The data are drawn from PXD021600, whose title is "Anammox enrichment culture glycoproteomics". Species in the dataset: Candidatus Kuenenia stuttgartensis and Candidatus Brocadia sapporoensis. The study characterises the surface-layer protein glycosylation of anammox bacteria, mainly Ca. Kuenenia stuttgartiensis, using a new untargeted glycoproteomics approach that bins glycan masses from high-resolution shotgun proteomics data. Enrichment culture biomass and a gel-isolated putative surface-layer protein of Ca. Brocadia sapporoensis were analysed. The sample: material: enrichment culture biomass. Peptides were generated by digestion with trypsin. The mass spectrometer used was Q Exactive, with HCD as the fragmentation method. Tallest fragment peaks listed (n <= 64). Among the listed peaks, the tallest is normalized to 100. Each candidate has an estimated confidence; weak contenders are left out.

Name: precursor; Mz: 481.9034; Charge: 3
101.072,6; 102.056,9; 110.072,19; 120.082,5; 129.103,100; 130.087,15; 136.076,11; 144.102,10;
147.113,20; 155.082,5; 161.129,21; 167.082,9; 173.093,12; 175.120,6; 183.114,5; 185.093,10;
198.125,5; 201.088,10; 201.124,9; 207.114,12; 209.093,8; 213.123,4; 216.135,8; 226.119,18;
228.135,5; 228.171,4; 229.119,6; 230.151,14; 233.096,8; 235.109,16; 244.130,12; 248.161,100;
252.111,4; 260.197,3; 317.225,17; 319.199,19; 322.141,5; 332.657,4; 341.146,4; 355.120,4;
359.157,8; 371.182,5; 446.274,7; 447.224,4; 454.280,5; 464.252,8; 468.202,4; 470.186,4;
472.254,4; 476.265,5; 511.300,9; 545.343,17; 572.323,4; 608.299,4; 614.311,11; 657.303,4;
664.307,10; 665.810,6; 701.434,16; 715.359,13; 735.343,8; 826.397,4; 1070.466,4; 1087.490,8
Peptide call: IDKDEQTCGHGLK
Probability correct: 0.99
Alternative assignments: none
Modified residues: none
Monoisotopic mass: 1442.6824 Da
Precursor error: +4.1 ppm
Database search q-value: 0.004
Order not fixed by the main ion series: D4-Q6, H10-G11
Matched peaks:
101.072,6 = imm Q; 102.056,9 = imm E; 110.072,19 = imm H; 120.082,5 = n/a; 129.103,100 = y1-H2O; 130.087,15 = y1-NH3; 136.076,11 = n/a; 144.102,10 = n/a;
147.113,20 = y1; 155.082,5 = n/a; 161.129,21 = n/a; 167.082,9 = n/a; 173.093,12 = n/a; 175.120,6 = n/a; 183.114,5 = n/a; 185.093,10 = n/a;
198.125,5 = n/a; 201.088,10 = n/a; 201.124,9 = a2; 207.114,12 = n/a; 209.093,8 = n/a; 213.123,4 = n/a; 216.135,8 = n/a; 226.119,18 = n/a;
228.135,5 = n/a; 228.171,4 = n/a; 229.119,6 = b2; 230.151,14 = n/a; 233.096,8 = n/a; 235.109,16 = n/a; 244.130,12 = n/a; 248.161,100 = n/a;
252.111,4 = n/a; 260.197,3 = y2; 317.225,17 = n/a; 319.199,19 = n/a; 322.141,5 = n/a; 332.657,4 = n/a; 341.146,4 = n/a; 355.120,4 = n/a;
359.157,8 = n/a; 371.182,5 = n/a; 446.274,7 = n/a; 447.224,4 = n/a; 454.280,5 = y4; 464.252,8 = n/a; 468.202,4 = n/a; 470.186,4 = n/a;
472.254,4 = n/a; 476.265,5 = n/a; 511.300,9 = y5; 545.343,17 = n/a; 572.323,4 = n/a; 608.299,4 = y11²⁺; 614.311,11 = y6; 657.303,4 = y12-NH3²⁺;
664.307,10 = n/a; 665.810,6 = y12²⁺; 701.434,16 = n/a; 715.359,13 = y7; 735.343,8 = n/a; 826.397,4 = y8-NH3; 1070.466,4 = y10-NH3; 1087.490,8 = y10